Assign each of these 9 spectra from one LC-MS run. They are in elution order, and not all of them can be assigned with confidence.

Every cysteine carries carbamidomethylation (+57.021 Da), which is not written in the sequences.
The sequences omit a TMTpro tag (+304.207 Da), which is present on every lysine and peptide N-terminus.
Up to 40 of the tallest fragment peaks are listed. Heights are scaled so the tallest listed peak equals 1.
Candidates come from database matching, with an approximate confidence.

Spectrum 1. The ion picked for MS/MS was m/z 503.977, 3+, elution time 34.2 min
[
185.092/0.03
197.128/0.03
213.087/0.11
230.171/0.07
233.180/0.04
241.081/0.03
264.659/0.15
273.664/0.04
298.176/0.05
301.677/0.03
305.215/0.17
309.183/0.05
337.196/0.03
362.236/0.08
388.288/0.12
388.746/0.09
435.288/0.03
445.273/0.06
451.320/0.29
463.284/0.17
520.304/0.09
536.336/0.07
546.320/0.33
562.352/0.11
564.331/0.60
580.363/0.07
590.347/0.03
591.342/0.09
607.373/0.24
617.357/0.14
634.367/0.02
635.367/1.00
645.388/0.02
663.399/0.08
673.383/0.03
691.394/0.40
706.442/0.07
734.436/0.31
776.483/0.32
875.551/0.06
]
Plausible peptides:
* GTTAVLT[Dehydrated]EK [90%]
Calculated monoisotopic mass: 1508.9059 Da
Organism: Homo sapiens
Observed mass: 1508.909 Da
Fragment assignments: 185.09: int. T[Dehydrated]E-CO, 197.13: int. LT[Dehydrated], 213.09: int. T[Dehydrated]E, 305.22: tag ion, 362.24: b1, 388.75: y4^2, 435.29: a2, 445.27: b2-H2O, 451.32: y1, 463.28: b2, 536.34: a3, 546.32: b3-H2O, 562.35: y2-H2O, 564.33: b3, 580.36: y2, 607.37: a4, 617.36: b4-H2O, 635.37: b4, 645.39: y3-H2O, 663.40: y3, 706.44: a5, 734.44: b5, 776.48: y4, 875.55: y5

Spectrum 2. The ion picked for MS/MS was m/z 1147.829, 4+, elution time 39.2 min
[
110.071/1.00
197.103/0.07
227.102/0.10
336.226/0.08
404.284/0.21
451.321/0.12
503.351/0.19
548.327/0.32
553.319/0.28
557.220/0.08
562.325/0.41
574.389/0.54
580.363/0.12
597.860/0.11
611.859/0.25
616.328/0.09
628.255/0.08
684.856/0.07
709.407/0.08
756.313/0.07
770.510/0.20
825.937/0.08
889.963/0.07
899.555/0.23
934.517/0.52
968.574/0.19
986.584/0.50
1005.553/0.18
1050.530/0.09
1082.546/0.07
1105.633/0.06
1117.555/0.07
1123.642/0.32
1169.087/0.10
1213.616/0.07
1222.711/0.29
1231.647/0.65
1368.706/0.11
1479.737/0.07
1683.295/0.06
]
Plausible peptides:
* VVAPVESHVPESN[Deamidated]QAQGESPAANEGTTVQHPEAPQEEK with an M+1 precursor [85%]
* something else [15%]
Calculated monoisotopic mass: 4586.2658 Da
Organism: Homo sapiens
Observed mass: 4587.287 Da (M+1 peak)
Fragment assignments: 110.07: imm. H, 227.10: int. PE, 404.28: b1, 451.32: y1, 503.35: b2, 553.32: b8-H2O^2, 557.22: int. PESN[Deamidated]Q, 562.33: b8^2, 574.39: b3, 580.36: y2, 611.86: b9^2, 616.33: y8^2, 628.26: int. PESN[Deamidated]QA, 684.86: y9^2, 709.41: y3, 770.51: b5, 825.94: b13^2, 889.96: b14^2, 899.56: b6, 934.52: y5, 968.57: b7-H2O, 986.58: b7, 1005.55: y6, 1082.55: b18^2, 1105.63: b8-H2O, 1123.64: b8, 1169.09: y19^2, 1222.71: b9, 1231.65: y8, 1368.71: y9, 1479.74: y10-NH3, 1683.30: y29^2

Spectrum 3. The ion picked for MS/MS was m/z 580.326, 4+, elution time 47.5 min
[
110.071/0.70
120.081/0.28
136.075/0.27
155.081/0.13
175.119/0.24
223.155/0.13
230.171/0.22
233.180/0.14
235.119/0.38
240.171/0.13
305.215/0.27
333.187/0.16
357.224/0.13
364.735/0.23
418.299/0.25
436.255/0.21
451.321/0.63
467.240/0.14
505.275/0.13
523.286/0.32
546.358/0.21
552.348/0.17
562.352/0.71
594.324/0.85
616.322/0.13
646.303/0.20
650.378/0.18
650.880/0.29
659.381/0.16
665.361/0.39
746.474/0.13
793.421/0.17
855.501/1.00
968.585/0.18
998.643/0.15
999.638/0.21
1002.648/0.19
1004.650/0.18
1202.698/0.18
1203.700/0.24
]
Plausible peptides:
* MSAAQQPPPHIPVQVVGTR with an M+1 precursor [99%]
Calculated monoisotopic mass: 2316.2697 Da
Organism: Homo sapiens
Observed mass: 2317.275 Da (M+1 peak)
Fragment assignments: 110.07: imm. H, 175.12: y1, 235.12: int. PH, 305.22: tag ion, 333.19: y3, 436.26: b1, 505.28: b2-H2O, 523.29: b2, 594.32: b3, 650.38: y12^2, 650.88: y12^2+i, 659.38: y6, 665.36: b4, 793.42: b5, 855.50: y8, 968.59: y9, 1202.70: y11, 1203.70: y11+i

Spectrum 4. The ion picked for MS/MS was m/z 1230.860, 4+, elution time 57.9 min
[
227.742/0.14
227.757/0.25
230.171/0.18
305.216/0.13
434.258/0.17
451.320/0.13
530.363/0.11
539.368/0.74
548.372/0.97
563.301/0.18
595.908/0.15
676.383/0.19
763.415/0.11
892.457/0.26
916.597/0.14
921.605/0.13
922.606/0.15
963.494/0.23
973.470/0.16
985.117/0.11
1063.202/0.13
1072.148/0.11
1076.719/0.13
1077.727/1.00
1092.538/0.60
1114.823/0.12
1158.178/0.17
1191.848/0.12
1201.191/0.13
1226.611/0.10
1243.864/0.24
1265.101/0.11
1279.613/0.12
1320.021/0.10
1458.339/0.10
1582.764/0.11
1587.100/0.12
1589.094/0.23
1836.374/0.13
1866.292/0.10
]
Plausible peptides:
* EEISEAEPGGGSLGDGRPPEESAHEMMEEEEEIPKPK with an M+1 precursor [90%]
Calculated monoisotopic mass: 4918.3946 Da
Organism: Homo sapiens
Observed mass: 4919.411 Da (M+1 peak)
Fragment assignments: 305.22: tag ion, 434.26: b1, 451.32: y1, 530.36: y2-H2O, 539.37: y4^2, 548.37: y2, 563.30: b2, 595.91: y5^2, 676.38: b3, 763.42: b4, 892.46: b5, 963.49: b6, 973.47: b17^2, 985.12: b26^3, 1063.20: y22^3, 1077.73: y4, 1092.54: b7, 1114.82: b29^3, 1243.86: b32^3

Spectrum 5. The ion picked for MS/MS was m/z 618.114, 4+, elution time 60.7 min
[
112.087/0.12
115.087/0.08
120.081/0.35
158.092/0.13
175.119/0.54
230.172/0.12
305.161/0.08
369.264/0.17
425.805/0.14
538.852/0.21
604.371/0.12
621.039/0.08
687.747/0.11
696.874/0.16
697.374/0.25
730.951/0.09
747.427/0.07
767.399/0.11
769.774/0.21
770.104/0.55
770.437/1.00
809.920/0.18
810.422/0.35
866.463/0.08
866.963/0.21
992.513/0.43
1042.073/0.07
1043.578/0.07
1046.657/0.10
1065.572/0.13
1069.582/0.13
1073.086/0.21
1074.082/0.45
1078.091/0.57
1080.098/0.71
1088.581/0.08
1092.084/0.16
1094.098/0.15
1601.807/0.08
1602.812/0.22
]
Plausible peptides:
* KLPEMIRPQSAISSFR with an M+1 precursor [90%]
Calculated monoisotopic mass: 2467.4230 Da
Organism: Homo sapiens
Observed mass: 2468.427 Da (M+1 peak)
Fragment assignments: 112.09: imm. R-NH3, 120.08: imm. F, 158.09: y1-NH3, 175.12: y1, 305.16: y2-NH3, 369.26: b1^2, 425.81: b2^2, 538.85: b4^2, 604.37: b5^2, 696.87: y12^2, 697.37: y12^2+i, 767.40: y7, 809.92: y14^2, 810.42: y14^2+i, 866.46: y15^2, 866.96: y15^2+i, 992.51: y9, 1601.81: y14-NH3, 1602.81: y14-NH3+i

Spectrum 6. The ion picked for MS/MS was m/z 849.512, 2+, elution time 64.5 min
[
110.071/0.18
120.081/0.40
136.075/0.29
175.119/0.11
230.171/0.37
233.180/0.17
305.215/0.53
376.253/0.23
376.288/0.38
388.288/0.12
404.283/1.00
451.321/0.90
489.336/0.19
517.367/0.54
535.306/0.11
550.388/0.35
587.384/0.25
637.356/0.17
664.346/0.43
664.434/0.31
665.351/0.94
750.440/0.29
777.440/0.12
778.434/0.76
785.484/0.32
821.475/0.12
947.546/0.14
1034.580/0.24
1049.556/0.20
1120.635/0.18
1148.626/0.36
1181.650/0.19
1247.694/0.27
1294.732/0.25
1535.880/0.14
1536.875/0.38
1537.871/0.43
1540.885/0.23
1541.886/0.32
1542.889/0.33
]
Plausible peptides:
* VLFSSN[Ammonia-loss]GGVVK [60%]
* something else [40%]
Observed mass: 1697.009 Da
Fragment assignments: 120.08: imm. F, 305.22: tag ion, 376.29: a1, 404.28: b1, 451.32: y1, 517.37: b2, 550.39: y2, 664.43: b3, 947.55: y7, 1034.58: y8, 1049.56: b8, 1120.64: a9, 1148.63: b9, 1181.65: y9, 1247.69: b10, 1294.73: y10

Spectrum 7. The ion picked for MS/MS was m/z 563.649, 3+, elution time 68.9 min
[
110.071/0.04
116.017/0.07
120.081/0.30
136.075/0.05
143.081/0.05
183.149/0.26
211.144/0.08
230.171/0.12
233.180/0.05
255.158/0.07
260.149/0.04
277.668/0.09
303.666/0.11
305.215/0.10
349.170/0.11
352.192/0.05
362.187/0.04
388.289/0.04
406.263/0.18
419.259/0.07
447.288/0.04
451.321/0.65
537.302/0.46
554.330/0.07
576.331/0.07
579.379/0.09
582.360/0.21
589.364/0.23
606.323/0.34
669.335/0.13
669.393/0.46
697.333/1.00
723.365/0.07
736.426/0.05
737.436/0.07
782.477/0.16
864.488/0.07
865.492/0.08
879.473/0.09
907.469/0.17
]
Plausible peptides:
* TMCPLLSMK [99%]
Calculated monoisotopic mass: 1687.9320 Da
Organism: Homo sapiens
Observed mass: 1687.925 Da
Fragment assignments: 183.15: int. PL-CO, 211.14: int. PL, 305.22: tag ion, 406.26: b1, 451.32: y1, 537.30: b2, 582.36: y2, 669.34: a3, 669.39: y3, 697.33: b3, 782.48: y4, 879.47: a5, 907.47: b5

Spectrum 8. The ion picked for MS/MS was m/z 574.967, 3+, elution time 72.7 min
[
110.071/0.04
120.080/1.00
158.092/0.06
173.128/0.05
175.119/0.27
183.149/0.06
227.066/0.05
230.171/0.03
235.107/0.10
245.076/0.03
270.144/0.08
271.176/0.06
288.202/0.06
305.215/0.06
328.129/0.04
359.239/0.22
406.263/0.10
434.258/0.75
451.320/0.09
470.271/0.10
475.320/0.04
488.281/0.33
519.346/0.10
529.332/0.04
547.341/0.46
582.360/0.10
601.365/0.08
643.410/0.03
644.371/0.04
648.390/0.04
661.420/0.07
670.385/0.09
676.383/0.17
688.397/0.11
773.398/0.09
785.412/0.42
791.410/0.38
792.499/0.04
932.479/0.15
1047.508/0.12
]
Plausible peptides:
* EIEDFD[Dehydrated]SLEALR [75%]
* EIEDFDS[Dehydrated]LEALR [15%]
The fragments leave the site open.
Organism: Homo sapiens
Observed mass: 1721.879 Da
Fragment assignments (top candidate): 120.08: imm. F, 158.09: y1-NH3, 175.12: y1, 227.07: int. ED-H2O, 245.08: int. ED, 271.18: y2-NH3, 288.20: y2, 305.22: tag ion, 359.24: y3, 406.26: a1, 434.26: b1, 470.27: y4-H2O, 488.28: y4, 519.35: a2, 529.33: b2-H2O, 547.34: b2, 601.37: y5, 648.39: a3, 670.39: y6-H2O, 676.38: b3, 688.40: y6, 773.40: b4-H2O, 785.41: y7, 791.41: b4, 932.48: y8, 1047.51: y9

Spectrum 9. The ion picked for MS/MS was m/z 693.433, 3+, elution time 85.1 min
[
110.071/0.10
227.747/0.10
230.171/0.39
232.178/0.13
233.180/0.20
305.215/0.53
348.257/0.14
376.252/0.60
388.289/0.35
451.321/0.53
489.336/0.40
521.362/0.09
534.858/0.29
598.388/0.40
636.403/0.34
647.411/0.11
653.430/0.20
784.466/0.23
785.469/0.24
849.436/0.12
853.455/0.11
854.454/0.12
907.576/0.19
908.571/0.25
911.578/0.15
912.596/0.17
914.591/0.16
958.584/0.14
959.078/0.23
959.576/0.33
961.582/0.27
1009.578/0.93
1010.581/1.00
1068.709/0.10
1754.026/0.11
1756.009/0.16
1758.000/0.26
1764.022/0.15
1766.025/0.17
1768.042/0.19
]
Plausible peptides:
* ALFKPGAWFK with an M+1 precursor [99%]
Calculated monoisotopic mass: 2076.2706 Da
Organism: Homo sapiens
Observed mass: 2077.277 Da (M+1 peak)
Fragment assignments: 305.22: tag ion, 348.26: a1, 376.25: b1, 451.32: y1, 489.34: b2, 534.86: b4^2, 598.39: y2, 636.40: b3, 647.41: b7^2, 784.47: y3, 785.47: y3+i, 1009.58: y6, 1010.58: y6+i, 1068.71: b4

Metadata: Species of origin: Homo sapiens. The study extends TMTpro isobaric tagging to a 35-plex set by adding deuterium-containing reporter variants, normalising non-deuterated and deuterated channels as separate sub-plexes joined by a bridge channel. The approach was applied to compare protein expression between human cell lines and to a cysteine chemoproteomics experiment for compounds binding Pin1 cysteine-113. Sample conditions: material: cells. Digest: trypsin. Method used for fragmentation: HCD.